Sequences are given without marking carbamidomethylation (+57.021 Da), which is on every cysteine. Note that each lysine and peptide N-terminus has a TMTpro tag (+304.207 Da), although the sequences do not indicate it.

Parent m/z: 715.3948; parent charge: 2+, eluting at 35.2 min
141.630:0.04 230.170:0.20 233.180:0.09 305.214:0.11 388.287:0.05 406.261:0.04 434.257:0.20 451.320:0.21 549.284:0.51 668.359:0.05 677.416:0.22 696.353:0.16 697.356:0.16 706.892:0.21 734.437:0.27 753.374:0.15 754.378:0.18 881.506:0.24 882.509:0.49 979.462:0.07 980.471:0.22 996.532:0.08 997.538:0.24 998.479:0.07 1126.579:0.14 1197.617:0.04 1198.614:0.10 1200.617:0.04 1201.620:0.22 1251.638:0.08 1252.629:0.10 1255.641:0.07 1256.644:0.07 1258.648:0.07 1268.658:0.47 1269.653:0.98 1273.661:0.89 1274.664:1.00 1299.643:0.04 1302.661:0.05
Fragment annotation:
m/z 451.320: y1
m/z 677.416: y3
m/z 734.437: y4
m/z 881.506: y5
m/z 996.532: y6
m/z 434.257: b1
m/z 549.284: b2
m/z 696.353: b3
m/z 753.374: b4
m/z 979.462: b6
m/z 406.261: a1
m/z 668.359: a3
m/z 305.214: whole tag
Leading candidate: EDFGPEK (99%)
Chemical formula: C52[13C]14H102N10[15N]4O20
Calculated monoisotopic mass: 1428.7746 Da
Mass error: +0.3 ppm
Backbone bonds with an ion: 5 of 6
From protein: Microtubule-associated protein 1B (Map1b, P14873)
Taxon: Mus musculus

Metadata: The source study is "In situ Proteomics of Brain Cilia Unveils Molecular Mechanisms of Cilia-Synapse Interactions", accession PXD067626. The origin of the sample is Mus musculus. Sample details: extract: streptavidin-enriched biotinylated proteins; fraction: fraction 4. Digestion was done with trypsin. Method used for fragmentation: HCD.